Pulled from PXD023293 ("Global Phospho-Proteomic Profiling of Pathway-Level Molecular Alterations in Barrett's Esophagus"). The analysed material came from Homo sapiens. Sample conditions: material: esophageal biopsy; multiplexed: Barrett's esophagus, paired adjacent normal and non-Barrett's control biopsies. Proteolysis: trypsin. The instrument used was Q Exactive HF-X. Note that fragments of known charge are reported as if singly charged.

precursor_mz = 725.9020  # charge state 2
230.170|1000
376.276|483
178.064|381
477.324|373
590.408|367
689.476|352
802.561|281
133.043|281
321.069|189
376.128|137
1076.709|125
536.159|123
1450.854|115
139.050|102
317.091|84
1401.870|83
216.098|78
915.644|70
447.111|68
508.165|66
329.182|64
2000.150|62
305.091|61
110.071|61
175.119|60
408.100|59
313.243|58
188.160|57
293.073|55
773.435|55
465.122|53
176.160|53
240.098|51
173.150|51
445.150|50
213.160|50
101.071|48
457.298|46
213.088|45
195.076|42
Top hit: C[Carbamidomethyl]C[Carbamidomethyl]SGAIIVLTK[TMT6plex], very strong, 99%
PTMs: carbamidomethylation on C1, carbamidomethylation on C2 and a TMT 6/10/11-plex tag on K11 | Chemical formula: C59[13C]4H112N15[15N]O18S2 | Monoisotopic mass: 1449.7886 Da | Precursor error: +0.6 ppm | Share of listed intensity explained: 72% | Source protein: Pyruvate kinase PKM (PKM, P14618) | Neutral mass: 1449.789 Da
Annotated peaks:
230.170|1000 <whole tag>
376.276|483 <y1>
178.064|381 <unknown>
477.324|373 <y2>
590.408|367 <y3>
689.476|352 <y4>
802.561|281 <y5>
133.043|281 <a1>
321.069|189 <b2>
376.128|137 <internal C[Carbamidomethyl]SGA>
1076.709|125 <unknown>
536.159|123 <b5>
1450.854|115 <unknown>
139.050|102 <unknown>
317.091|84 <unknown>
1401.870|83 <unknown>
216.098|78 <internal SGA>
915.644|70 <y6>
447.111|68 <b4-H2O>
508.165|66 <a5>
329.182|64 <internal SGAI>
2000.150|62 <unknown>
305.091|61 <internal C[Carbamidomethyl]SG>
110.071|61 <unknown>
175.119|60 <unknown>
408.100|59 <b3>
313.243|58 <unknown>
188.160|57 <unknown>
293.073|55 <a2>
773.435|55 <unknown>
465.122|53 <b4>
176.160|53 <unknown>
240.098|51 <unknown>
173.150|51 <unknown>
445.150|50 <unknown>
213.160|50 <internal IV>
101.071|48 <unknown>
457.298|46 <unknown>
213.088|45 <unknown>
195.076|42 <unknown>